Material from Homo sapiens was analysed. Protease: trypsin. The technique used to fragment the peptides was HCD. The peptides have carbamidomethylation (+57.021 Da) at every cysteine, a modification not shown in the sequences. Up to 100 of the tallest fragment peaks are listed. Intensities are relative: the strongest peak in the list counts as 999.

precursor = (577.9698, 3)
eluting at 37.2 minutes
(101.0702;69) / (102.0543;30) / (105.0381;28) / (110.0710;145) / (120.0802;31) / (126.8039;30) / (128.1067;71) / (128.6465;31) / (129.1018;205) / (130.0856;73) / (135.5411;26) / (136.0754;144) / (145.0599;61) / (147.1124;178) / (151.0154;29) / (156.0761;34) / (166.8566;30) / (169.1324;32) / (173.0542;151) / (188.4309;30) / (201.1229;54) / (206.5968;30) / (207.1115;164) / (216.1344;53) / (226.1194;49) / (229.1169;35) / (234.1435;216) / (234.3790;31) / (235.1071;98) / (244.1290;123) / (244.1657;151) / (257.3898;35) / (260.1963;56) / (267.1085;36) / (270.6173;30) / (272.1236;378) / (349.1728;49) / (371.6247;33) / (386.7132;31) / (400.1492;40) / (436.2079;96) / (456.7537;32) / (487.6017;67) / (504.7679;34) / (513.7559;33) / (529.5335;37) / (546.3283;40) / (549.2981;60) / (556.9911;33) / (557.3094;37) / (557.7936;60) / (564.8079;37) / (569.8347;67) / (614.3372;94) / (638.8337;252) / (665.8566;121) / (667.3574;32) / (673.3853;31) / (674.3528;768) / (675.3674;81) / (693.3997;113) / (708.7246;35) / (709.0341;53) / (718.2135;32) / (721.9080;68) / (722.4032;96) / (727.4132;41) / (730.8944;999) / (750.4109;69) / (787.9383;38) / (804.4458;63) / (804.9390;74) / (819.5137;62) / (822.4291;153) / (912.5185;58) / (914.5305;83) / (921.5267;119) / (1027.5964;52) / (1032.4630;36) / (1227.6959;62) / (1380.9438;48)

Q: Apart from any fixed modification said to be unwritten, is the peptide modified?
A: None.

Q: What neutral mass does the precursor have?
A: A neutral mass of 1730.888 Da follows from (m/z − 1.00728) × 3.

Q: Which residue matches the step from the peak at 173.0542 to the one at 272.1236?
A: gap=99.0694; residue=valine (V); residue mass=99.0684

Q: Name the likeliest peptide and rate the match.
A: DGVLAYARLSHLSDSK - near certain

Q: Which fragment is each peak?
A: y1 147.11, y2 234.14, y3 349.17, y4 436.21, y5 549.30, y10++ 557.31, y11++ 638.83, y12++ 674.35, y13++ 730.89, y13+++ 487.60, b2 173.05, b3 272.12, y1-H2O 129.10, y1-NH3 130.09, y2-H2O 216.13, a2 145.06, a3 244.13, internal LS 201.12, internal AY-CO 207.11, internal AY 235.11, imm. H 110.07, imm. Y 136.08